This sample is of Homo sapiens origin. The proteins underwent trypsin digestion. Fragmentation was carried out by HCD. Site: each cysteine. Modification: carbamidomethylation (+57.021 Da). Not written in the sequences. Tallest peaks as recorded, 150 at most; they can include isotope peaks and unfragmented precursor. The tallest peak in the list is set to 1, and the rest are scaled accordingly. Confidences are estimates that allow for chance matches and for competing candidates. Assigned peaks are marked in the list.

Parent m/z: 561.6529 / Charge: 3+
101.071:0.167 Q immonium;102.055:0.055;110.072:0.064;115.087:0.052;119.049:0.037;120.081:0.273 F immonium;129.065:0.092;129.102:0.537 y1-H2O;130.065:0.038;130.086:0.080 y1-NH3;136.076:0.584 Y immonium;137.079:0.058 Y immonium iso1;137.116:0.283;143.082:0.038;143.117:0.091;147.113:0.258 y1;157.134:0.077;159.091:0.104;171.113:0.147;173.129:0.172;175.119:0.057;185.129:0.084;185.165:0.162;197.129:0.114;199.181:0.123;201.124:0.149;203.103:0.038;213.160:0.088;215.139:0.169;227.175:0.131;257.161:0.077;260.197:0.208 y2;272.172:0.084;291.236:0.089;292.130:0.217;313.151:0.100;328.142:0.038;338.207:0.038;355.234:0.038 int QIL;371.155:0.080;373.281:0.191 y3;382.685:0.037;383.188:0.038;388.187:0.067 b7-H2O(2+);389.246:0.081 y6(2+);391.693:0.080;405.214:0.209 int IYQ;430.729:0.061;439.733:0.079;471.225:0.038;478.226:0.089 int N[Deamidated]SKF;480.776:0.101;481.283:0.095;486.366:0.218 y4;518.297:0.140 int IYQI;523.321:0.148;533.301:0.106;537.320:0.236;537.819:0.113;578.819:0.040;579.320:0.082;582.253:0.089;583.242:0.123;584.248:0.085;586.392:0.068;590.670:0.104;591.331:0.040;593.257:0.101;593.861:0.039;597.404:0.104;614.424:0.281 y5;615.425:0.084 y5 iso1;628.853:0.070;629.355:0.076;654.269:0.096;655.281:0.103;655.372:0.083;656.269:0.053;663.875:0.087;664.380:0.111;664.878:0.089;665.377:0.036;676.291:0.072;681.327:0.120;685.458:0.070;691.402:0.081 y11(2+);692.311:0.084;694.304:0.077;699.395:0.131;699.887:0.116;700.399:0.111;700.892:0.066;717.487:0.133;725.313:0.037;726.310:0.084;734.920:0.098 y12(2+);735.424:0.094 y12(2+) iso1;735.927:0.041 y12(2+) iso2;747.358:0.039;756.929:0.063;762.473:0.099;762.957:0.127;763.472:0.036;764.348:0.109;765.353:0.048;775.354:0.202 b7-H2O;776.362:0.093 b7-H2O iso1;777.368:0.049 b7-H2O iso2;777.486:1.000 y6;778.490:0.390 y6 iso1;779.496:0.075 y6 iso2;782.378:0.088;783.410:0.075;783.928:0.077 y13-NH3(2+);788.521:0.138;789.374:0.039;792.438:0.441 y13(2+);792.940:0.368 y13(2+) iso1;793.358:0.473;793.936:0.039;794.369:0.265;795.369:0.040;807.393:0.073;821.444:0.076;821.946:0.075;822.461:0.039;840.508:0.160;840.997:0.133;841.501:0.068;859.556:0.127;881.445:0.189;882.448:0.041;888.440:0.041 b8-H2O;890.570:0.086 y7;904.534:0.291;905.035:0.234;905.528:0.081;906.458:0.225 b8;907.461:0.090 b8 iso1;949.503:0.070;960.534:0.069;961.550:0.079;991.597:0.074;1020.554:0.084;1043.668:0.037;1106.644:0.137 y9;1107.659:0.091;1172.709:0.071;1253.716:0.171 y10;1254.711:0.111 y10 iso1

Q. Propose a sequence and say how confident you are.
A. VN[Deamidated]SKFDTIYQILLK (0.99)